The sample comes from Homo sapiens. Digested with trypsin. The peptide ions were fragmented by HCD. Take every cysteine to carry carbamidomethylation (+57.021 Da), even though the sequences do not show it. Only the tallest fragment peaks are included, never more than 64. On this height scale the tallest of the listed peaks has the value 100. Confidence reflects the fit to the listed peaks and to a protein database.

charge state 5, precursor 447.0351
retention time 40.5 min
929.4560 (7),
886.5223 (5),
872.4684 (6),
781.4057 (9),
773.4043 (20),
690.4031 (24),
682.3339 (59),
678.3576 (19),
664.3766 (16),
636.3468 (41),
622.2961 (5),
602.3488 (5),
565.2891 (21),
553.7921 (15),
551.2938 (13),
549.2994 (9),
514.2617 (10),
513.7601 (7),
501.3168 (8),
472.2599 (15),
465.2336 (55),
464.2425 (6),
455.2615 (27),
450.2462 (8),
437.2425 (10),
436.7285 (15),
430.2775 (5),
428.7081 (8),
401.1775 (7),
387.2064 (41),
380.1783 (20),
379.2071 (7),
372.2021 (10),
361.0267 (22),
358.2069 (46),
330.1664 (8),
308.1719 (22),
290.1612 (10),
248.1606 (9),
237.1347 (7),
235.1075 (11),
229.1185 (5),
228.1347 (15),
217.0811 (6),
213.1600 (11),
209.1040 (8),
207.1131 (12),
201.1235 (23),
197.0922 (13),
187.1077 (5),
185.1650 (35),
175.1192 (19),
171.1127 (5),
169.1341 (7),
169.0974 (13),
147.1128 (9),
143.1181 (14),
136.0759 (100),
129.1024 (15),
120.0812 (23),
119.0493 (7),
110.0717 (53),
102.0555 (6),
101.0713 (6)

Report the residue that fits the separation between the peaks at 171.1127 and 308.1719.
Gap: 137.0592 | Match: histidine (H) | Residue mass: 137.0589

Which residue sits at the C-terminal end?
Arginine, symbol R.

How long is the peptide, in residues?
Length: 20 residues.

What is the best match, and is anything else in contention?
AVHLQGHEGPVYAVHAVYQR (99%)

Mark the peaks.
175.1192 is y1 | 636.3468 is y5 | 773.4043 is y6 | 387.2064 is y6++ | 872.4684 is y7 | 472.2599 is y8++ | 553.7921 is y9++ | 171.1127 is b2 | 308.1719 is b3 | 372.2021 is b7++ | 929.4560 is b9 | 465.2336 is b9++ | 513.7601 is b10++ | 290.1612 is b3-H2O | 143.1181 is a2 | 207.1131 is int YA-CO | 209.1040 is int HA | 235.1075 is int YA | 237.1347 is int VH | 379.2071 is int HLQ | 101.0713 is immonium Q | 102.0555 is immonium E | 110.0717 is immonium H | 136.0759 is immonium Y

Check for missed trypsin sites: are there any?
It has none.

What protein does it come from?
Elongator complex protein 2 (ELP2, Q6IA86), residues 100 to 119.

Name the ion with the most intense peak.
The signal at m/z 136.0759 is annotated immonium Y: the immonium ion of tyrosine.

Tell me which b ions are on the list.
b2, b3, b7, b9 and b10.